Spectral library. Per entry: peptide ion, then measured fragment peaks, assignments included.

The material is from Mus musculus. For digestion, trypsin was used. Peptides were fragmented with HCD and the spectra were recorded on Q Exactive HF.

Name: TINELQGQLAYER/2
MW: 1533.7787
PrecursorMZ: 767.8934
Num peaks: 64
120.081 18
126.055 8
129.102 32
130.086 12
136.075 22 imm. Y
138.055 7
147.113 12
158.092 7 y1-NH3
172.108 7
175.119 46 y1
187.144 100 a2
197.128 8 b2-H2O
213.086 11
215.139 33 b2
216.098 17 int(NE-CO)
219.078 6
219.115 23
226.082 14 int(NE-H2O)
226.118 4
228.134 8 int(IN)
242.150 6 int(LQ)
244.093 49 int(NE)
247.110 9
283.139 9
290.149 4
304.160 14 y2
304.973 4
312.155 9 b3-NH3
318.146 15
329.181 22 b3
339.165 7 int(INE-H2O)
357.175 25 int(INE)
366.147 32
367.156 7
440.213 21 b4-H2O
441.205 9
448.199 7
450.195 6 y3-NH3
458.221 22 b4
465.215 7
467.224 21 y3
508.257 4
538.262 18 y4
553.301 9 b5-H2O
561.287 10
651.348 18 y5
739.411 7
762.364 7
779.395 11 y6
788.413 11
797.364 7
836.424 84 y7
947.463 17 y8-NH3
964.482 80 y8
968.438 8
969.436 14
1000.491 47
1071.526 18
1077.563 55 y9
1132.497 7
1170.593 11
1206.609 22 y10
1303.615 10 y11-NH3
1320.651 42 y11
Assignment confidence: firm, 99%

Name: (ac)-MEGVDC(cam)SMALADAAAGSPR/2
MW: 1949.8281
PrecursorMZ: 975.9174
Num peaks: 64
120.081 12
129.102 8
136.076 6
146.063 9 a1
173.128 18
174.058 26 b1
175.119 27 y1
187.071 21 int(EG)
187.144 17
197.128 9
201.123 23
215.139 17
240.134 9
255.145 13 y2-NH3
258.144 9
268.129 6
272.171 38 y2
276.065 7 int(DC(cam))
277.118 9
303.100 46 b2
303.177 28
338.181 13
359.203 16 y3
360.121 100 b3
361.130 7
376.186 7
383.154 16
401.165 32 int(EGVD)
416.224 33 y4
431.195 15 a4
459.190 64 b4
487.262 35 y5
558.300 23 y6
566.284 7
574.216 21 b5
629.335 59 y7
712.257 21
730.258 10
734.238 7
744.361 47 y8
786.373 9
787.378 10
815.398 76 y9
915.415 7
916.435 6
923.381 10
924.383 11
928.482 62 y10
934.307 11 b8-H2O
999.519 66 y11
1023.356 9 b9
1037.474 6
1044.457 13
1045.464 14
1130.560 35 y12
1143.531 8
1144.526 11
1217.590 37 y13
1291.592 10
1377.622 22 y14
1406.625 12
1492.648 56 y15
1535.646 7
1636.713 16
Assignment confidence: firm, 99%

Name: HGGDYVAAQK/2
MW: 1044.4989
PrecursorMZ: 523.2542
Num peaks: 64
122.071 7
129.066 6
129.102 100 y1-H2O
130.086 49 y1-NH3
136.075 19 imm. Y
143.081 10 int(AA)
147.112 59 y1
167.093 13 a2
175.119 27
185.164 11
195.088 58 b2
199.180 17
200.103 15 int(AQ)
222.238 9
239.149 18
240.133 29
252.108 7 b3
257.160 37 y2-H2O
258.144 70 y2-NH3
275.171 19 y2
303.177 11
311.171 10
315.138 12 b6^2
329.181 7 y3-NH3
336.117 7 int(GDY)
346.208 31 y3
349.124 7 b4-H2O
350.655 14 b7^2
365.143 12
367.135 33 b4
393.141 12 int(GGDY)
400.216 12 y4-NH3
400.704 14
401.199 8
404.249 6
417.245 28 y4
425.262 10
465.714 11
492.208 8
502.203 21 a5
514.745 11 parent-NH3^2
530.198 63 b5
561.261 11
563.248 9
601.273 30 a6
611.253 7 b6-H2O
629.265 79 b6
634.284 11
672.307 21 a7
682.291 7 b7-H2O
689.356 11
690.359 16
700.303 75 b7
743.342 19 a8
771.340 46 b8
800.397 6
801.396 6
817.409 9
818.420 17
834.393 7 y8-NH3
851.410 10
891.416 9 y9-NH3
899.403 8 b9
908.446 36 y9
Assignment confidence: firm, 99%

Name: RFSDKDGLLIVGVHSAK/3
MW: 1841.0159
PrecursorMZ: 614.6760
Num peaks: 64
120.081 49 imm. F
129.102 35 y1-H2O
130.064 8
136.075 26
141.101 7
143.081 7
143.117 15
147.112 24 y1
153.568 10
153.583 7
155.081 6
158.091 10
159.091 39
170.059 7
173.128 7
175.118 58
185.164 18
187.085 9
199.179 6
200.141 21
201.122 6 y2-NH3
207.109 12
213.158 6
215.113 8
215.136 6
218.148 7 y2
226.117 9
227.152 8
235.105 18
249.159 6
255.147 42
257.138 9
266.159 6
272.174 100
284.169 8
285.129 7
300.168 6
304.962 19
305.177 6 y3
362.179 20
363.183 36
428.280 7
437.228 6
442.236 8 y4
446.234 28
487.257 8
502.777 24
506.232 8 b4
529.788 14
538.789 17
542.254 6
559.322 7
597.284 39
598.324 19 y6
599.313 6
634.324 6 b5
697.390 27 y7
728.346 29
749.342 7 b6
810.475 23 y8
827.410 21
928.457 59
944.540 20
1091.610 6
Assignment confidence: firm, 99%